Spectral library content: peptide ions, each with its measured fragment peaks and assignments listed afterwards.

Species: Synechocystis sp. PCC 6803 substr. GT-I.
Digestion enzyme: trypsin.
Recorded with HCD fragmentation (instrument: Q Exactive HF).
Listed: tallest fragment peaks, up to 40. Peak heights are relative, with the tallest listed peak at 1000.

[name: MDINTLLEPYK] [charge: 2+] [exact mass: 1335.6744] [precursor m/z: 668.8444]
m/z (Th)	INTENSITY	Annotation
104.053	438	imm M
120.081	402
129.102	250	y(1)-H2O
130.086	106	y(1)-NH3
133.086	109
136.076	568	imm Y
147.113	311	y(1)
173.129	197
174.058	121
201.069	143
201.124	134
204.135	386
211.333	152
219.080	231	a(2)
228.134	124	int. IN
247.075	821	b(2)
317.219	101
329.182	112	int. INT
344.164	230
407.229	1000	y(3)
425.248	258
464.287	122
518.260	166	y(4)-H2O
536.271	172	y(4)
647.846	273
649.356	257	y(5)
660.832	193
762.440	269	y(6)
831.397	114
849.490	126
863.488	319	y(7)
874.403	366
959.523	106	y(8)-H2O
960.511	168	y(8)-NH3
967.545	200
977.530	515	y(8)
1021.469	170
1090.614	209	y(9)
1134.554	126
1205.644	141	y(10)
Assignment confidence: 99%